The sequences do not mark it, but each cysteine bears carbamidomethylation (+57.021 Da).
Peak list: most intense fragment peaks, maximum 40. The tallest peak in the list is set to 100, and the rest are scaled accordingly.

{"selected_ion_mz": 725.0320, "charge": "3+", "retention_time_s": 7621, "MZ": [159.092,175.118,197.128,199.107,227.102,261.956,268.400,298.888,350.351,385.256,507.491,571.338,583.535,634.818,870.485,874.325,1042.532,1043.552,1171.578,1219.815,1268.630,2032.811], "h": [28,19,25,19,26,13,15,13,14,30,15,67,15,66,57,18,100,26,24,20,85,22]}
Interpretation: QVFTWSGVPEGDGLEWPIR, 90%
Elemental formula: C101H145N25O29; Precursor error: +4.7 ppm; Protein match: Palmitoyltransferase ZDHHC6 (Zdhhc6, Q9CPV7); Position in protein: 274-292; Species: Mus musculus; Observed mass: 2172.074 Da; Order taken from the database: Q1-V8, G11-D12, G13-E15, P17-I18
Peak annotations:
mz,ion
1042.532,y9
1268.630,y11
571.338,y4
634.818,y11++
870.485,y7
385.256,y3
159.092,Imm-W
227.102,int(PE)
197.128,int(VP)
1171.578,y10
175.118,y1
199.107,int(PE-CO)

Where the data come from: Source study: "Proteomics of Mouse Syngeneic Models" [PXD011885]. This sample is of Mus musculus origin. Conditions of this sample: strain: 4T1; tumor type: breast cancer; extract: membrane-enriched fraction. Protease for the digest: trypsin. Instrument = Q Exactive; fragmentation = HCD.